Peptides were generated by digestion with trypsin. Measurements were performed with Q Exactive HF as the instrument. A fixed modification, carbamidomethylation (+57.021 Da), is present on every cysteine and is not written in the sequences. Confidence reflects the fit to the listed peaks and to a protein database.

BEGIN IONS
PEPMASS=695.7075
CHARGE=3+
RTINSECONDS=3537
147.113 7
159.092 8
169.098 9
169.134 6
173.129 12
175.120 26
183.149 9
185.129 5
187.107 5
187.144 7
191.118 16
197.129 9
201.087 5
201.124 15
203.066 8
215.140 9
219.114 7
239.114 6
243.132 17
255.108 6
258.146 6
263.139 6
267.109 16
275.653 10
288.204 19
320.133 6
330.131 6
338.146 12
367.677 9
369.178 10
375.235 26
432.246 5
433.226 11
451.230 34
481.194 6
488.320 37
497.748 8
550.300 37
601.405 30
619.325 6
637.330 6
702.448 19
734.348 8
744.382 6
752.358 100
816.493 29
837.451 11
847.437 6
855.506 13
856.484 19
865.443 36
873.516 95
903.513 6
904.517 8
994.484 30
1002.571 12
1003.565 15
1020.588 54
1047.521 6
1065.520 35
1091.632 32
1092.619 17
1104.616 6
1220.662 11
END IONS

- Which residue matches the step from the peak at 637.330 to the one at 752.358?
  The residue mass of aspartate (D) is 115.027, which matches the gap of 115.028.

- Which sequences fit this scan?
  HEALVSDLEAFGNTILSLR [99%]

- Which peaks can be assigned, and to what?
  b7 (752.358), y8 (873.516), y9 (1020.588), b5 (550.300), y4 (488.320), b8 (865.443), b10 (1065.520), b4 (451.230), y10 (1091.632), b9 (994.484), y5 (601.405), y7 (816.493), y1 (175.120), y3 (375.235), y6 (702.448), y2 (288.204), y8-NH3 (856.484), internal-LE (243.132), b2 (267.109), internal-AF-CO (191.118), y9-NH3 (1003.565), internal-LS (201.124), y8-H2O (855.506), y9-H2O (1002.571), b3 (338.146), internal-LS-CO (173.129), b8++ (433.226), y11 (1220.662), a8 (837.451), b5++ (275.653), b7-H2O++ (367.677), internal-VS-H2O (169.098), internal-TI-H2O (197.129), internal-TI (215.140), b7-H2O (734.348), internal-SD (203.066), b9++ (497.748), internal-AF (219.114), internal-TI-CO (187.144), b6 (637.330), b10-H2O (1047.521), b6-H2O (619.325), a2 (239.114), b8-H2O (847.437), b3-H2O (320.133), internal-VS (187.107), internal-EA (201.087), internal-AL (185.129)

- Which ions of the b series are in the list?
  b2, b3, b4, b5, b6, b7, b8, b9 and b10.

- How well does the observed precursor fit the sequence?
  The calculated value is m/z 695.7040, and the resulting error is +5.0 ppm.

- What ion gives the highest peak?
  The annotation at m/z 752.358 is b7, which stands for the first 7 residues (HEALVSD), charge 1+.

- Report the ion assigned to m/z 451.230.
  m/z 451.230 is assigned as b4, that is, the first 4 residues (HEAL), charge 1+.